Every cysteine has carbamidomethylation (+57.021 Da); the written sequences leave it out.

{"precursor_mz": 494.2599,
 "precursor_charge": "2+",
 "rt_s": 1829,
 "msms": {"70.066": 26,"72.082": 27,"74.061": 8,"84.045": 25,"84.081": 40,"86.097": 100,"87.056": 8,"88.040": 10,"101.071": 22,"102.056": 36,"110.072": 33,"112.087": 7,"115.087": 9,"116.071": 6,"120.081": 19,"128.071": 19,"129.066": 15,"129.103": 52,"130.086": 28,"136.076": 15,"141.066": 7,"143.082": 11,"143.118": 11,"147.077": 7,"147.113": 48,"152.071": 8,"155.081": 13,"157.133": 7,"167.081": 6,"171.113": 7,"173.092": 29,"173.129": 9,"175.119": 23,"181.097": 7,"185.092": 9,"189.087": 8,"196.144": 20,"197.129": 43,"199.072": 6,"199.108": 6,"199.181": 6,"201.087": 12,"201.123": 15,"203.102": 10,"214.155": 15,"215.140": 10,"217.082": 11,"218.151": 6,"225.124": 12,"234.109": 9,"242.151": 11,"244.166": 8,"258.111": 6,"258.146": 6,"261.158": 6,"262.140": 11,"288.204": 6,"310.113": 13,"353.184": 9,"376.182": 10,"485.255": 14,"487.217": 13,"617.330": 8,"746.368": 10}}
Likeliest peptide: QIEIQNDK - firm
Elemental formula: C41H70N12O16 | Error: +2.0 ppm | Explained intensity: 47% | Protein: Dynactin subunit 1 (dnc-1, E2JKZ0) | Position in protein: 465-472 | Taxon: Caenorhabditis elegans | Residues whose order the peaks leave open: Q1-I2, I4-Q5
Assigned peaks: 147.113 -> y1, 262.140 -> y2, 376.182 -> y3, 617.330 -> y5, 746.368 -> y6, 242.151 -> b2, 129.103 -> y1-H2O, 130.086 -> y1-NH3, 487.217 -> y4-NH3, 225.124 -> b2-NH3, 353.184 -> b3-H2O, 101.071 -> a1, 214.155 -> a2, 485.255 -> p-H2O++, 84.045 -> immonium E-H2O, 84.081 -> immonium K-NH3, 86.097 -> immonium L/I, 87.056 -> immonium N, 88.040 -> immonium D, 102.056 -> immonium E

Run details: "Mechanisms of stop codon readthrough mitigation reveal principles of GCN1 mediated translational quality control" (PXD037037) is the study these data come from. Organisms in this study: Caenorhabditis elegans and Homo sapiens. Digested with trypsin. Acquisition details: instrument Q Exactive HF, fragmentation HCD.